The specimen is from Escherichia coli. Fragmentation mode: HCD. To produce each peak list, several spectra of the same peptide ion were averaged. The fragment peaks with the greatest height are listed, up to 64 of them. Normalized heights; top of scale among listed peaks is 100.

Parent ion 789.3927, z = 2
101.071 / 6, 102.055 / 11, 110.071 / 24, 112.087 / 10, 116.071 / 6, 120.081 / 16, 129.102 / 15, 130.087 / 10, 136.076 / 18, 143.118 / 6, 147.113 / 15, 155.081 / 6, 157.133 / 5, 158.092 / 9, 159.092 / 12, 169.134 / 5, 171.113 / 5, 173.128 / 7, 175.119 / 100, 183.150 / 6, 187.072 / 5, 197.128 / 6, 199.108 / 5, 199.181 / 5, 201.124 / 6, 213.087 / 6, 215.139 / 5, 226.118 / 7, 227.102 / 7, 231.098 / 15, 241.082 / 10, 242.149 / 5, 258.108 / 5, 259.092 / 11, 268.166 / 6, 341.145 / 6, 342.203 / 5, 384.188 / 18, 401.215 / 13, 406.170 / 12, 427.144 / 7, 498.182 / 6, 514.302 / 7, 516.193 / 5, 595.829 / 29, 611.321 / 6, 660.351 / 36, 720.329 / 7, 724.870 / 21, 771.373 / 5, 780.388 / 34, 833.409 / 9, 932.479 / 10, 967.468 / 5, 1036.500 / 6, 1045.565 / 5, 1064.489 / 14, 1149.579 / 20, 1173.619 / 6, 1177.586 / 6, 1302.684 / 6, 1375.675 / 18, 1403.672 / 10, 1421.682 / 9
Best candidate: EEEGALVISNLPER with a sodium ion in place of a proton (+21.982 Da) (unlocalised) [0.90]
Protein match: Aminopeptidase N (pepN, P04825) | Species: Escherichia coli
Peak assignments:
102.055: a1+
112.087: imm R-NH3
158.092: y1-NH3+
173.128: internal IS-CO
175.119: y1+
199.108: internal PE-CO
201.124: internal IS
227.102: internal PE
231.098: a2+
241.082: b2-H2O+
242.149: internal GAL
259.092: b2+
384.188: y3-NH3+
401.215: y3+
514.302: y4+
611.321: y5-NH3+
660.351: y12++
724.870: y13++
780.388: parent-H2O++
1036.500: a10+
1064.489: b10+
1375.675: a13+
1403.672: b13+